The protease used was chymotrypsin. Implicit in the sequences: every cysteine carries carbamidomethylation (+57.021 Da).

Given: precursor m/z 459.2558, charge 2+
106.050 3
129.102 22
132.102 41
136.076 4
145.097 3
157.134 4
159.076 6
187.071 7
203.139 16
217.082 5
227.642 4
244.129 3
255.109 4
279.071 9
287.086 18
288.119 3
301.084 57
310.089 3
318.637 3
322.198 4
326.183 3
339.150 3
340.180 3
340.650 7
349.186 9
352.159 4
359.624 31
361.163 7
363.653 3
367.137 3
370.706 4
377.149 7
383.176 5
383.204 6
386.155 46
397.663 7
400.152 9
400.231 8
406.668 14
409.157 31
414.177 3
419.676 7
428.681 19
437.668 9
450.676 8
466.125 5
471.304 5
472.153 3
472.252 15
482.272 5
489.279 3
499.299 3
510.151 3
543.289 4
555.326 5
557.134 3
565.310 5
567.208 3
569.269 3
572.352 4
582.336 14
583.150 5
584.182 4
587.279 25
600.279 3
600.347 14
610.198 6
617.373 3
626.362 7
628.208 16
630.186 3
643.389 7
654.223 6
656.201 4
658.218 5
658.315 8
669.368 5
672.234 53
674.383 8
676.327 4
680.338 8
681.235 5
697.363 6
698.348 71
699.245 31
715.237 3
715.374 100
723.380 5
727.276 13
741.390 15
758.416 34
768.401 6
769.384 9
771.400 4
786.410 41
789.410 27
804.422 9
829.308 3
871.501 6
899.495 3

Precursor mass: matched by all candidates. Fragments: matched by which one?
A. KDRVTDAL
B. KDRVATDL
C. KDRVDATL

A, KDRVTDAL.

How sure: very strong, 99%
Peak identities: 132.102 [y1], 203.139 [y2], 244.129 [b2], 288.119 [int(TDA)], 349.186 [b6-H2O(2+)], 383.204 [b3-NH3], 400.231 [b3], 471.304 [a4], 472.252 [int(DRVT)], 482.272 [b4-NH3], 499.299 [b4], 572.352 [a5], 582.336 [b5-H2O], 600.347 [b5], 674.383 [y6], 697.363 [b6-H2O], 698.348 [b6-NH3], 715.374 [b6], 758.416 [a7], 768.401 [b7-H2O], 769.384 [b7-NH3], 771.400 [y7-H2O], 786.410 [b7], 789.410 [y7]